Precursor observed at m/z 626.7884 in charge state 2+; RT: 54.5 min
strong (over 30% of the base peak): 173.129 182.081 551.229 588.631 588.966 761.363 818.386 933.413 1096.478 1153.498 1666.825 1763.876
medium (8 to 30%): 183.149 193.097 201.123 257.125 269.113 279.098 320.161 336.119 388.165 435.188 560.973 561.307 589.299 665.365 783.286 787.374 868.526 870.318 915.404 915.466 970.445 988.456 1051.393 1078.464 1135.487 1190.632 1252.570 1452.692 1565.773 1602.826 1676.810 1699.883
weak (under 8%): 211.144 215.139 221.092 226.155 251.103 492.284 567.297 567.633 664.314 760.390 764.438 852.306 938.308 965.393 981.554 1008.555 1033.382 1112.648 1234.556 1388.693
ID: VGYDGPIYMTH - 99%
PTMs: none | Chemical formula: C57H81N13O17S | Precursor error: +2.3 ppm | Organism: Homo sapiens | Order taken from the database: T10-H11
Ion assignments:
| m/z | ion |
|---|---|
| 257.125 | y2 |
| 388.165 | y3 |
| 551.229 | y4 |
| 664.314 | y5 |
| 761.363 | y6 |
| 818.386 | y7 |
| 933.413 | y8 |
| 1096.478 | y9 |
| 1153.498 | y10 |
| 320.161 | b3 |
| 435.188 | b4 |
| 915.404 | y8-H2O |
| 1078.464 | y9-H2O |
| 1135.487 | y10-H2O |
| 1252.570 | p |
| 336.119 | int GYD |

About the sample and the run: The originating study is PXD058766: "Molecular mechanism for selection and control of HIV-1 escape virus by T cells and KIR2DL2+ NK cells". Organisms in this study: Homo sapiens and Human immunodeficiency virus 1. A protease was not used on the sample before the peptides were measured. Measured on Q Exactive HF.